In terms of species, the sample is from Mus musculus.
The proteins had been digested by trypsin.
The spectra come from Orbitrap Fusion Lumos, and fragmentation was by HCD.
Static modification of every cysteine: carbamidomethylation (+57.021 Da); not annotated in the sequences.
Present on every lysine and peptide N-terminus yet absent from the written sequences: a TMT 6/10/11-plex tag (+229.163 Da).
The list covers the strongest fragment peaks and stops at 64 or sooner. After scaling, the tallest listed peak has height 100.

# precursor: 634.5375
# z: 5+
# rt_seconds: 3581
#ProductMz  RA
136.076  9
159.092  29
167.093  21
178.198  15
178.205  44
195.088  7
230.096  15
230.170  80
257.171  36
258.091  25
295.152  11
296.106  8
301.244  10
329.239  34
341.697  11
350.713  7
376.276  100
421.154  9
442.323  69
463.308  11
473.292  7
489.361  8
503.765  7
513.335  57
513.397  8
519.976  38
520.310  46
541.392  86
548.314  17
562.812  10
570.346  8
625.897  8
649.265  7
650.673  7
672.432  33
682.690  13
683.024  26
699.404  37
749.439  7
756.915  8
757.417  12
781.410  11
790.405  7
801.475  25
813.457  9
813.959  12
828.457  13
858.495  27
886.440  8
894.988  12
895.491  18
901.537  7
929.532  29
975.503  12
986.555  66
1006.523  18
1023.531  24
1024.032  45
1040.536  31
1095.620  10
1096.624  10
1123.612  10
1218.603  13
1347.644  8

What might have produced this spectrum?
VLVMEGAGHPCYLDKPDEWHK (prob. 99%)

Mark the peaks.
136.08 is immonium Y; 159.09 is immonium W; 167.09 is internal-GH-CO; 195.09 is internal-GH; 230.10 is internal-PC-CO; 230.17 is tag ion; 257.17 is y2++; 258.09 is internal-PC; 301.24 is a1; 329.24 is b1; 341.70 is y3-NH3++; 376.28 is y1; 421.15 is internal-PCY; 442.32 is b2; 473.29 is internal-DK; 513.34 is y2; 513.40 is a3; 541.39 is b3; 570.35 is internal-DKP; 649.27 is internal-PCYLD; 672.43 is b4; 682.69 is y12+++; 683.02 is y12+++ isotope; 749.44 is internal-YLDK; 756.92 is y8++; 757.42 is y8++ isotope; 801.48 is b5; 813.46 is y9++; 813.96 is y9++ isotope; 828.46 is y4; 858.50 is b6; 886.44 is b14++; 894.99 is y10++; 895.49 is y10++ isotope; 901.54 is a7; 929.53 is b7; 986.56 is b8; 1006.52 is internal-PCYLDK; 1023.53 is y12++; 1024.03 is y12++ isotope; 1040.54 is y6; 1095.62 is a9; 1096.62 is a9 isotope; 1123.61 is b9